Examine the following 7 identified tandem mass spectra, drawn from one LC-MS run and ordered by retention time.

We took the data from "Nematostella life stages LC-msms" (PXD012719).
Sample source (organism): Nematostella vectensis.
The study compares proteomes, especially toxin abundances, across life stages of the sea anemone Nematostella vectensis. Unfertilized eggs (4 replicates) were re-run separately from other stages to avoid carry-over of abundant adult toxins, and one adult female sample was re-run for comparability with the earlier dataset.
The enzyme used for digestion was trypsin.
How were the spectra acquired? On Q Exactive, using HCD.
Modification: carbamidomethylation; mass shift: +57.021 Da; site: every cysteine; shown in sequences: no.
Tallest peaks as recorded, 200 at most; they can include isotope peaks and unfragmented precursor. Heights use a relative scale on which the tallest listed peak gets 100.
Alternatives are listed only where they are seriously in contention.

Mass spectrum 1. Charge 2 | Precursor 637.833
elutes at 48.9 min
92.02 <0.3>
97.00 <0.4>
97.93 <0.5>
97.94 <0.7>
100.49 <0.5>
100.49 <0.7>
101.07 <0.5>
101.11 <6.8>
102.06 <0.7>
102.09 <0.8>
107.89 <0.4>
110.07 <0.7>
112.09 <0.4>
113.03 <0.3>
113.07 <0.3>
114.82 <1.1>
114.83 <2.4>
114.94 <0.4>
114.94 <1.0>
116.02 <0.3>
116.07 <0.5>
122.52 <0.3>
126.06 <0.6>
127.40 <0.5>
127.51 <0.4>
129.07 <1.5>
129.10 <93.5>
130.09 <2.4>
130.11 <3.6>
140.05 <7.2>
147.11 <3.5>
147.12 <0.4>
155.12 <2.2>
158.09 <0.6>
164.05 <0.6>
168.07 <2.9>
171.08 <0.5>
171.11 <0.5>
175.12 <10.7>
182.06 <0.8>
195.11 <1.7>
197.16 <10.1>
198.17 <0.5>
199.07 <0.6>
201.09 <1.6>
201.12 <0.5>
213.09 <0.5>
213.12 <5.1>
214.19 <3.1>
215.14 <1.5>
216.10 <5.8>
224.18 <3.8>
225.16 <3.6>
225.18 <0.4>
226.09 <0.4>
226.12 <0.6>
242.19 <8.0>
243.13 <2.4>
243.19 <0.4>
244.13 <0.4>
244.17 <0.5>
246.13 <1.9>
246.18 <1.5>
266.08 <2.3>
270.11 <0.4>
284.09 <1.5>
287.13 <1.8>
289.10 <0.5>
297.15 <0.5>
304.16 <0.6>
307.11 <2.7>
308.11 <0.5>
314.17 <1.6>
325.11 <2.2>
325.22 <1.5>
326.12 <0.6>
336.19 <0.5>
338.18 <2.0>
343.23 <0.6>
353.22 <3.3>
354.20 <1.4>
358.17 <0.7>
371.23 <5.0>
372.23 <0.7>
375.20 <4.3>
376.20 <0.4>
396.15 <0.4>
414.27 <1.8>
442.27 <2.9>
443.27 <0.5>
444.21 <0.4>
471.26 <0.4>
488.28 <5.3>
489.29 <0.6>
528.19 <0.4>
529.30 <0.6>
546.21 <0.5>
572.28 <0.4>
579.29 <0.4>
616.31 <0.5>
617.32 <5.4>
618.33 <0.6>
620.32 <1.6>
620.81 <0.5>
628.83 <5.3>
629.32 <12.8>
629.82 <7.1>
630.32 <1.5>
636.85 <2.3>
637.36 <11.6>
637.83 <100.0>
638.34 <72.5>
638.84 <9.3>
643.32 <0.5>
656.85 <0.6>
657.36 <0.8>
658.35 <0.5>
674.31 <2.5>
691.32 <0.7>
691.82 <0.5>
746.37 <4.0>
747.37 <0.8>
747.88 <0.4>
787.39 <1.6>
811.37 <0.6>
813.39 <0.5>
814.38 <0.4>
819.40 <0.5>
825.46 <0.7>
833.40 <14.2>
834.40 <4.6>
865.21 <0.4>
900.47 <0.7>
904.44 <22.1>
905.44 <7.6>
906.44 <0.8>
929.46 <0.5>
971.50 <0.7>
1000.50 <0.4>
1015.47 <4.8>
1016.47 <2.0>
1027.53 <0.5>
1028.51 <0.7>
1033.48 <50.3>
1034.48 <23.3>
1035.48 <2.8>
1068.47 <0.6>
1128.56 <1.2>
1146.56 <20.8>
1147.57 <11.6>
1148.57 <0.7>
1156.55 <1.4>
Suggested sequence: KIEASEEIAER
How sure: 99%
Could also be: none close
Modifications: none | Cleavages seen: 10 of 10
Identified fragments: 175.12 y(1) +R, 304.16 y(2) +E, 375.20 y(3) +A, 488.28 y(4) +I, 617.32 y(5) +E, 746.37 y(6) +E, 833.40 y(7) +S, 904.44 y(8) +A, 1033.48 y(9) +E, 1146.56 y(10) +I, 242.19 b(2) +KI, 371.23 b(3) +E, 442.27 b(4) +A, 529.30 b(5) +S, 658.35 b(6) +E, 787.39 b(7) +E, 900.47 b(8) +I, 971.50 b(9) +A, 158.09 y(1)-NH3, 287.13 y(2)-NH3, 358.17 y(3)-NH3, 471.26 y(4)-NH3, 444.21 y(8)-NH3++, 1015.47 y(9)-H2O, 1128.56 y(10)-H2O, 224.18 b(2)-H2O, 225.16 b(2)-NH3, 353.22 b(3)-H2O, 354.20 b(3)-NH3, 101.11 a(1), 214.19 a(2), 343.23 a(3), 414.27 a(4), 628.83 p-H2O++, 629.32 p-NH3++, 637.83 p++, 201.09 int(EA), 215.14 int(IE-CO), 243.13 int(IE), 314.17 int(IEA), 102.06 imm(E), 112.09 imm(R-NH3), 225.18 b(2)-H2O isotope, 243.19 b(2) isotope, 372.23 b(3) isotope, 376.20 y(3) isotope, 489.29 y(4) isotope, 618.33 y(5) isotope, 629.82 p-NH3++ isotope, 630.32 p-NH3++ 2nd isotope, 638.34 p++ isotope, 638.84 p++ 2nd isotope, 747.37 y(6) isotope, 834.40 y(7) isotope, 905.44 y(8) isotope, 906.44 y(8) 2nd isotope, 1016.47 y(9)-H2O isotope, 1034.48 y(9) isotope, 1035.48 y(9) 2nd isotope, 1147.57 y(10) isotope, 1148.57 y(10) 2nd isotope

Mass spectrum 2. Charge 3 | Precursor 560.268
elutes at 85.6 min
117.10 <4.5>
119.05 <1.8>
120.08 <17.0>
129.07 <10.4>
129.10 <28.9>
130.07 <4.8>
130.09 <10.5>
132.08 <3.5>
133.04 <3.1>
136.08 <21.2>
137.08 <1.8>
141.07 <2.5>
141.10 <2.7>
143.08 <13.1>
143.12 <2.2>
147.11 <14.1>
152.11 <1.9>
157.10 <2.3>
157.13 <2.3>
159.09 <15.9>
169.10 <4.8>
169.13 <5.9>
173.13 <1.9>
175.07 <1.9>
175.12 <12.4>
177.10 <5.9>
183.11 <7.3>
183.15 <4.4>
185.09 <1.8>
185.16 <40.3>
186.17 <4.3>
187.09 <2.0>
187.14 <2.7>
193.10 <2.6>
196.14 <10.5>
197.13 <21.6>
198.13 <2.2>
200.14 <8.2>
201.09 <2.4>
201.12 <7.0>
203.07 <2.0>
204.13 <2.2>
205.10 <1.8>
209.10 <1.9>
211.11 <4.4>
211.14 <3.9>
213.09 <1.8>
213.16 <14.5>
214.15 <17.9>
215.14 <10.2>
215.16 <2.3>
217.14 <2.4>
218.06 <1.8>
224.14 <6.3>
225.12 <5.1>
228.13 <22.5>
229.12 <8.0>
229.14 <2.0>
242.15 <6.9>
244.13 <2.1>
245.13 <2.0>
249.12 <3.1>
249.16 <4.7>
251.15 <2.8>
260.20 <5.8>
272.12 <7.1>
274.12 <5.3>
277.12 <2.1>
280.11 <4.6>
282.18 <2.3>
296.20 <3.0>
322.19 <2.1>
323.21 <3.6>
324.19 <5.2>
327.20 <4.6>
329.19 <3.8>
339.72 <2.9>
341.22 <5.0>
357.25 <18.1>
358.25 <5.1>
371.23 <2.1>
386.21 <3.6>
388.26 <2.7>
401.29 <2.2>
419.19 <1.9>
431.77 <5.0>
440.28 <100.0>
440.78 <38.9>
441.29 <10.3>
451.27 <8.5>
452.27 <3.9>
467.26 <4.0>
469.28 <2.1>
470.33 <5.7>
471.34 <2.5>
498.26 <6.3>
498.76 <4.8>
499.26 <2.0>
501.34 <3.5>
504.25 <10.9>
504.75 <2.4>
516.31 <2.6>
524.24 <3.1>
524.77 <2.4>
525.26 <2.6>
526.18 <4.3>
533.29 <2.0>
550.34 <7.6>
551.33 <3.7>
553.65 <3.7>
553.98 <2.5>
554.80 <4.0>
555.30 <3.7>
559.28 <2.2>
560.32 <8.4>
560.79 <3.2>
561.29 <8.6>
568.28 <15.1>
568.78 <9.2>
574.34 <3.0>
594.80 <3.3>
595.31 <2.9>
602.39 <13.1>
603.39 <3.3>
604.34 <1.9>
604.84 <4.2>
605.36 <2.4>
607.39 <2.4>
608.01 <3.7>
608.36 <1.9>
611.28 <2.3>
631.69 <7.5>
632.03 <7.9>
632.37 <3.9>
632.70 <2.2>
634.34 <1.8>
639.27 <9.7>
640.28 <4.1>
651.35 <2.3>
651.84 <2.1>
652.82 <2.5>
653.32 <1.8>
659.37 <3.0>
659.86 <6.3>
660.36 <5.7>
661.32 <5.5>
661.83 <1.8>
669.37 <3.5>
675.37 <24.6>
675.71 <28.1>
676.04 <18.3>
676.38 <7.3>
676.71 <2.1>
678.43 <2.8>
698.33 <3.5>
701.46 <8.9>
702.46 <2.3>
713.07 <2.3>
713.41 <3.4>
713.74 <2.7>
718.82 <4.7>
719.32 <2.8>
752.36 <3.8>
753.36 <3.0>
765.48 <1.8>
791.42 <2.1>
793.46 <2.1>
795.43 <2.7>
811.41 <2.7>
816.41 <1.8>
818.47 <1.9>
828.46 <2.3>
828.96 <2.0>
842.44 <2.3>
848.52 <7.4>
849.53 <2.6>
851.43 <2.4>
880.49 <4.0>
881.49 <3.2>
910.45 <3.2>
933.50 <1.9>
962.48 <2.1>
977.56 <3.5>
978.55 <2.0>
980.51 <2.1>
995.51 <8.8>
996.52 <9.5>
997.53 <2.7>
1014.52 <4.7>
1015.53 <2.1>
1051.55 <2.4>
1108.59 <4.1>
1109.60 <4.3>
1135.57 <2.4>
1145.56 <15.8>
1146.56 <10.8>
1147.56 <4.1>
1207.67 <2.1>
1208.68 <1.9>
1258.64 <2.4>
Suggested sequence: ELDWSDDSSKDLLR
How sure: 90%
Could also be: none close
Modifications: none | Cleavages seen: 8 of 13
Identified fragments: 175.12 y(1) +R, 401.29 y(3) +LL, 516.31 y(4) +D, 818.47 y(7) +SSK, 933.50 y(8) +D, 467.26 y(8)++, 524.77 y(9)++ +D, 1135.57 y(10) +S, 568.28 y(10)++, 661.32 y(11)++ +W, 652.82 y(11)-NH3++, 225.12 b(2)-H2O, 215.14 a(2), 159.09 imm(W), 568.78 y(10)++ isotope, 653.32 y(11)-NH3++ isotope, 661.83 y(11)++ isotope

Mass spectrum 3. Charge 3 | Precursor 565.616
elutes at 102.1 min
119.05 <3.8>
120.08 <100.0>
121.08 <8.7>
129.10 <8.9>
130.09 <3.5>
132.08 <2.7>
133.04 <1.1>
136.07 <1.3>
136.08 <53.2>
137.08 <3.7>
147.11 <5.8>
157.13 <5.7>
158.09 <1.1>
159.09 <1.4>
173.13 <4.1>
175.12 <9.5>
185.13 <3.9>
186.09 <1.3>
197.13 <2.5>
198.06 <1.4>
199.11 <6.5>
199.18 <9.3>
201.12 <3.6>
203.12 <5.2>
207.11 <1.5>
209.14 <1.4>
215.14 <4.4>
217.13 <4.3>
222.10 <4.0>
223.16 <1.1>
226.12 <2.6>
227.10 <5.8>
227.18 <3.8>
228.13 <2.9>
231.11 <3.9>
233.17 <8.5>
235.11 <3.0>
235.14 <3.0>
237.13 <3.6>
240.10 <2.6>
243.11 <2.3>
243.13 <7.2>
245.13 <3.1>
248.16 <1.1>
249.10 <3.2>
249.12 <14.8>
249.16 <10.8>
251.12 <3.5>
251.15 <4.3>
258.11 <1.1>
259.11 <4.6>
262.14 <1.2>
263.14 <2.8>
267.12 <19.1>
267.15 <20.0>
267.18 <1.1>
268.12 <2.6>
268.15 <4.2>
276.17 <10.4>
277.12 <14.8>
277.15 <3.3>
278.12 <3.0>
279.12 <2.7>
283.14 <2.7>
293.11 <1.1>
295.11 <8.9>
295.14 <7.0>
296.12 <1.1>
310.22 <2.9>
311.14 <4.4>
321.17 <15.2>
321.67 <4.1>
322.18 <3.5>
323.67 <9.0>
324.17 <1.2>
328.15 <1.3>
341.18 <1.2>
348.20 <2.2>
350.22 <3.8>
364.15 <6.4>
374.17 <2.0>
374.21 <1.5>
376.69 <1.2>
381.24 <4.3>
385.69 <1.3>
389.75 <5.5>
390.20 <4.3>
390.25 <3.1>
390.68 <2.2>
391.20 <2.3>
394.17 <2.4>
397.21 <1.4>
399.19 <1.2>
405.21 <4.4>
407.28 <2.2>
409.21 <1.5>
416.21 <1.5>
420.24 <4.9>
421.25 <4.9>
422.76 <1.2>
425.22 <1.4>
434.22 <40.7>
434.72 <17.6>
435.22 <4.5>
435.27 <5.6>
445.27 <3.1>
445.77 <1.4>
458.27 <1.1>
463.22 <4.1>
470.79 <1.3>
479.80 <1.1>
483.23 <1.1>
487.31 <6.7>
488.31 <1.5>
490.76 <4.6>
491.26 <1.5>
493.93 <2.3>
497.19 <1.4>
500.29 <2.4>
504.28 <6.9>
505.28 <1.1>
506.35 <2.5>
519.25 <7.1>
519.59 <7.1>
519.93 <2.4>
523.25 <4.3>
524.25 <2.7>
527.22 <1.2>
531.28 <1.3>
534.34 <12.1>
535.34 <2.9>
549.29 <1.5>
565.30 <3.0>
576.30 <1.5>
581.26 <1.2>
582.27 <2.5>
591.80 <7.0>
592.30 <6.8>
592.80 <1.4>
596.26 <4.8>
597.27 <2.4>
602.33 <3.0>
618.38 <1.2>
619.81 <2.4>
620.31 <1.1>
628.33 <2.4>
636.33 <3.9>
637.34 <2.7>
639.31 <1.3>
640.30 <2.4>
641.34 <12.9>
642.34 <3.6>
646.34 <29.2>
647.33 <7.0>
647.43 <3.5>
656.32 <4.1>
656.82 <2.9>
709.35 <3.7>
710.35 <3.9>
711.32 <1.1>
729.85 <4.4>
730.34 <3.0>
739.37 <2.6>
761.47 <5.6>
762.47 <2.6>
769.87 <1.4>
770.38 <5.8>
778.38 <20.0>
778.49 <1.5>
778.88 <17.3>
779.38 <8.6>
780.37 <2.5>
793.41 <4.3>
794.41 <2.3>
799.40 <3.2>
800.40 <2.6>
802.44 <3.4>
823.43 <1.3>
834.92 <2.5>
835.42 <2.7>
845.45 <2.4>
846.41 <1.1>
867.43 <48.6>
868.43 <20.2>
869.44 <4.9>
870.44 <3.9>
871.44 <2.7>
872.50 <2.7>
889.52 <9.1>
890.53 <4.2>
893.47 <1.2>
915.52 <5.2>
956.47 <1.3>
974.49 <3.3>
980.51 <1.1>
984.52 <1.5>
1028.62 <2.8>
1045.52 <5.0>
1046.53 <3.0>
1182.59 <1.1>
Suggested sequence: VYEAYLYFPETATK
How sure: 99%
Could also be: none close
Modifications: none | Cleavages seen: 9 of 13
Identified fragments: 147.11 y(1) +K, 248.16 y(2) +T, 420.24 y(4) +TA, 549.29 y(5) +E, 646.34 y(6) +P, 323.67 y(6)++, 793.41 y(7) +F, 397.21 y(7)++, 956.47 y(8) +Y, 263.14 b(2) +VY, 463.22 b(4) +EA, 739.37 b(6) +YL, 129.10 y(1)-H2O, 130.09 y(1)-NH3, 531.28 y(5)-H2O, 628.33 y(6)-H2O, 245.13 b(2)-H2O, 374.17 b(3)-H2O, 235.14 a(2), 435.22 a(4), 328.15 int(PET), 364.15 int(YEA), 399.19 int(PETA), 527.22 int(YEAY), 120.08 imm(F), 136.08 imm(Y), 121.08 imm(F) isotope, 137.08 imm(Y) isotope, 324.17 y(6)++ isotope, 794.41 y(7) isotope
Looks chimeric with: FFMYLPFEHAEDKDLQAR/4 at m/z 565.02, with 175.12 y(1), 295.14 b(2), 374.21 y(3), 602.33 y(5), 845.45 y(7), 974.49 y(8), 1045.52 y(9), 1182.59 y(10)

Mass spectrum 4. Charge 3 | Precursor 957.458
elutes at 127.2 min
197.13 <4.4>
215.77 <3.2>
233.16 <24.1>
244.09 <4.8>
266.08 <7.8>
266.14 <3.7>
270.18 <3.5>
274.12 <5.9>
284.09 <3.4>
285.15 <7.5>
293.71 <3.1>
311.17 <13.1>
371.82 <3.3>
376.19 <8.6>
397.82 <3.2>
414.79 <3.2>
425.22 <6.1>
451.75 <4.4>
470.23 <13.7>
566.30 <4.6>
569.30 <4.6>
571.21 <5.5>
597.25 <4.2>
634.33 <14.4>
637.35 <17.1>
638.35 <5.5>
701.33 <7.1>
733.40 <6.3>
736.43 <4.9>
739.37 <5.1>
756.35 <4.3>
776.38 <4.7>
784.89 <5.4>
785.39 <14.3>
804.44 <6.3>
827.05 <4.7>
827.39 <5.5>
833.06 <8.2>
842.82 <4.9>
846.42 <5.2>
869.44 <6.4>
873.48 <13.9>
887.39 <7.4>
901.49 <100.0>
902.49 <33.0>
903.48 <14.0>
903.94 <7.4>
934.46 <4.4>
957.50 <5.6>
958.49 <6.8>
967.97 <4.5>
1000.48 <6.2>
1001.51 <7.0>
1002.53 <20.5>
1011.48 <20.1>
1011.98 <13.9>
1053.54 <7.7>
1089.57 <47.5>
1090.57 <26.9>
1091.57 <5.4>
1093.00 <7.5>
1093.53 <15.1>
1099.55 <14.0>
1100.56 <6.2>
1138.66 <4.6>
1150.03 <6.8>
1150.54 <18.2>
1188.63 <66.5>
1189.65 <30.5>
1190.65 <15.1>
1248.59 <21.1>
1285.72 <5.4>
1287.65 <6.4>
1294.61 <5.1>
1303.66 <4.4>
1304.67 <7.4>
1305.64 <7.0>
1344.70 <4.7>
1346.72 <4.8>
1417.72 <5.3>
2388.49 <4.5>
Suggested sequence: FLDPVNYSENFQENATQHVAMFLR
How sure: 90%
Could also be: none close
Modifications: none | Cleavages seen: 11 of 23
Identified fragments: 566.30 y(4), 637.35 y(5) +A, 736.43 y(6) +V, 873.48 y(7) +H, 1287.65 y(11), 846.42 y(14)++ +FQE, 967.97 y(16)++ +EN, 1011.48 y(17)++ +S, 1093.00 y(18)++ +Y, 1150.03 y(19)++ +N, 376.19 b(3) +FLD, 233.16 a(2), 1011.98 y(17)++ isotope, 1150.54 y(19)++ isotope

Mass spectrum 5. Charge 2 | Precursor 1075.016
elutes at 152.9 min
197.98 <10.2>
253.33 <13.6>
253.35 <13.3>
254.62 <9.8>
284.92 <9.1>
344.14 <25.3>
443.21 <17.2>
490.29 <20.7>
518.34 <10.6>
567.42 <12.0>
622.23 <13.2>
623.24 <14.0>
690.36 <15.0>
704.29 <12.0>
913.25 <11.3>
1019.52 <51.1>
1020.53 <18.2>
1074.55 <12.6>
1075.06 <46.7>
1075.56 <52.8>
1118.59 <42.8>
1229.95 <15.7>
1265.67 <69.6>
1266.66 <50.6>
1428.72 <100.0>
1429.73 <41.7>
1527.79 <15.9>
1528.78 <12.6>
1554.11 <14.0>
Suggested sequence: YDVDEVYFVSEIAETLEK
How sure: 90%
Could also be: none close
Modifications: none | Cleavages seen: 7 of 17
Identified fragments: 490.29 y(4), 690.36 y(6) +AE, 1019.52 y(9) +SEI, 1118.59 y(10) +V, 1265.67 y(11) +F, 1428.72 y(12) +Y, 1527.79 y(13) +V, 622.23 b(5), 344.14 int(VDE), 443.21 int(VDEV), 1266.66 y(11) isotope, 1429.73 y(12) isotope

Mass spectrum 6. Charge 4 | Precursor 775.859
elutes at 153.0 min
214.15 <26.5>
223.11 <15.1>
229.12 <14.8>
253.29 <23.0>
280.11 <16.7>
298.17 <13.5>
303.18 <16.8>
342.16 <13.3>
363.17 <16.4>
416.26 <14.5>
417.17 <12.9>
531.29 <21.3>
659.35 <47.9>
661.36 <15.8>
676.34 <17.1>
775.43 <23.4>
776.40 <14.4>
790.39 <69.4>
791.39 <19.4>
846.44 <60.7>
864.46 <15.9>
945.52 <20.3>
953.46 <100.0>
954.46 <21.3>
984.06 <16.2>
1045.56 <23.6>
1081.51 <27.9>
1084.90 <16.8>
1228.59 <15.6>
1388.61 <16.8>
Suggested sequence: ALQSFIEAQAQYYAQCFQYMQDLQR
How sure: 90%
Could also be: none close
Modifications: only the fixed ones | Cleavages seen: 9 of 24
Identified fragments: 303.18 y(2) +QR, 416.26 y(3) +L, 531.29 y(4) +D, 659.35 y(5) +Q, 790.39 y(6) +M, 953.46 y(7) +Y, 1081.51 y(8) +Q, 1228.59 y(9) +F, 1388.61 y(10) +C, 229.12 int(DL), 363.17 int(QSF), 791.39 y(6) isotope, 954.46 y(7) isotope

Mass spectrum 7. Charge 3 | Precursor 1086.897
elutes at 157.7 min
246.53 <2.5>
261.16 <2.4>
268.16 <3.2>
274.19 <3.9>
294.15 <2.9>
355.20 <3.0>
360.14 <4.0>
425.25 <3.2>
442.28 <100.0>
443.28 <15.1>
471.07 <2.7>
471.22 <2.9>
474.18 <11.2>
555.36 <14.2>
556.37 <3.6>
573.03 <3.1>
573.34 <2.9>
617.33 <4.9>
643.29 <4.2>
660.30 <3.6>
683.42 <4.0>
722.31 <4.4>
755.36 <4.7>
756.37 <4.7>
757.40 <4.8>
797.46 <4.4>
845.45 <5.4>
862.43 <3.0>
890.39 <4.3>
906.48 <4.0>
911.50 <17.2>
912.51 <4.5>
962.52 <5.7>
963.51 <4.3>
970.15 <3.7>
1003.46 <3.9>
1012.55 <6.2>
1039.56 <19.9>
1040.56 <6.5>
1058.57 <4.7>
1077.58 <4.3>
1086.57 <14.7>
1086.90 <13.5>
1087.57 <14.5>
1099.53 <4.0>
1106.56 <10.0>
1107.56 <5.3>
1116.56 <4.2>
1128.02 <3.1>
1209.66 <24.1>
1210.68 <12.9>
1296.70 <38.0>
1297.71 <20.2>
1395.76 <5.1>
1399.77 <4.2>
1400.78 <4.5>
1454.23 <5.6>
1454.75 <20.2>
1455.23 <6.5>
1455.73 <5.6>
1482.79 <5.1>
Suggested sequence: FTPMMNPALLNSFLQASVSGLQNNQLPAVR
How sure: 99%
Could also be: none close
Modifications: none | Cleavages seen: 15 of 29
Identified fragments: 274.19 y(2) +VR, 442.28 y(4) +PA, 555.36 y(5) +L, 683.42 y(6) +Q, 797.46 y(7) +N, 911.50 y(8) +N, 1039.56 y(9) +Q, 1209.66 y(11) +GL, 1296.70 y(12) +S, 1395.76 y(13) +V, 1482.79 y(14) +S, 722.31 b(6), 890.39 b(8) +PA, 1003.46 b(9) +L, 1116.56 b(10) +L, 425.25 y(4)-NH3, 962.52 y(18)-H2O++, 1099.53 b(10)-NH3, 1086.90 p+++, 261.16 int(FL), 360.14 int(PMM), 474.18 int(PMMN), 443.28 y(4) isotope, 556.37 y(5) isotope, 912.51 y(8) isotope, 1040.56 y(9) isotope, 1297.71 y(12) isotope